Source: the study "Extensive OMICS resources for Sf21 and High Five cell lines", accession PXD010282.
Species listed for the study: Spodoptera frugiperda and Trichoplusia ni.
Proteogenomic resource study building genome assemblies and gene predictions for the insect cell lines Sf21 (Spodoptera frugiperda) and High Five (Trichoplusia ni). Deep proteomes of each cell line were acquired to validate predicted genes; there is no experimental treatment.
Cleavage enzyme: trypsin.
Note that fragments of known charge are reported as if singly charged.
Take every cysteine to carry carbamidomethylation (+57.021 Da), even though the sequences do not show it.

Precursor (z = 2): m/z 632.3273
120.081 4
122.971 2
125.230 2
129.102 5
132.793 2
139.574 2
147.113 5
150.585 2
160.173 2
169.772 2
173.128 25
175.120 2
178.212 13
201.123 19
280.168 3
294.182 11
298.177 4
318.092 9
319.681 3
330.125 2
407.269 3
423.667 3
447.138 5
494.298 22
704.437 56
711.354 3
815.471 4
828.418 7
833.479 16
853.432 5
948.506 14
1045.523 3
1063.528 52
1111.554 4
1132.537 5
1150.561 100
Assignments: 147.113 (y1+), 294.182 (y2+), 407.269 (y3+), 494.298 (y4+), 704.437 (y6+), 833.479 (y7+), 948.506 (y8+), 1063.528 (y9+), 1150.561 (y10+), 201.123 (b2+), 129.102 (y1-H2O+), 815.471 (y7-H2O+), 1045.523 (y9-H2O+), 173.128 (a2+), 280.168 (int. PIS-H2O), 298.177 (int. PIS), 318.092 (int. SDD), 447.138 (int. SDDE), 120.081 (F immonium)
Candidate sequences: {"ISDDEPISLFK": "secure"}
Theoretical neutral mass: 1262.6394 Da
Error: +0.5 ppm
Share of listed intensity explained: 86%
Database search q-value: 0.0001
Protein match: Ectonucleoside triphosphate diphosphohydrolase 5 isoform X1 (LOC113503203, A0A7E5WJK3)
Residues: 444-454
Organism: Trichoplusia ni
Precursor neutral mass: 1262.640 Da